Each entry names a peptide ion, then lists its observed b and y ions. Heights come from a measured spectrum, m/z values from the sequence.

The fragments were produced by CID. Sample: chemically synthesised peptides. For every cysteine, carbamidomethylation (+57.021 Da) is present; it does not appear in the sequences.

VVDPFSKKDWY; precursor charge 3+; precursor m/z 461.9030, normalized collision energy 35
182.081,3 [y1]
199.144,10 [b2]
314.171,6 [b3]
370.192,2 [y5²⁺]
413.708,1 [y6²⁺]
487.243,2 [y7²⁺]
508.774,1 [b9²⁺]
535.769,32 [y8²⁺]
593.282,100 [y9²⁺]
601.814,2 [b10²⁺]
642.817,28 [y10²⁺]

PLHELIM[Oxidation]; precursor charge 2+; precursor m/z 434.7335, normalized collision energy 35
166.053,46 [y1]
211.144,1 [b2]
279.137,30 [y2]
348.203,7 [b3]
352.211,5 [b6²⁺]
392.221,7 [y3]
477.246,11 [b4]
521.264,7 [y4]
590.330,41 [b5]
658.323,3 [y5]
703.414,100 [b6]

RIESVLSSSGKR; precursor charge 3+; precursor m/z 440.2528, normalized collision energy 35
175.119,6 [y1]
224.137,4 [y4²⁺]
243.637,3 [b4²⁺]
267.653,13 [y5²⁺]
270.192,3 [b2]
293.171,4 [b5²⁺]
303.214,2 [y2]
311.169,23 [y6²⁺]
349.713,6 [b6²⁺]
360.235,13 [y3]
367.711,19 [y7²⁺]
393.229,13 [b7²⁺]
399.235,4 [b3]
417.246,2 [y8²⁺]
447.267,22 [y4]
460.762,2 [y9²⁺]
480.261,1 [b9²⁺]
486.267,14 [b4]
534.299,49 [y5]
572.820,2 [b11²⁺]
581.825,3 [y11²⁺]
585.336,100 [b5]
621.331,57 [y6]
698.420,31 [b6]
734.416,7 [y7]
785.452,7 [b7]
872.484,1 [b8]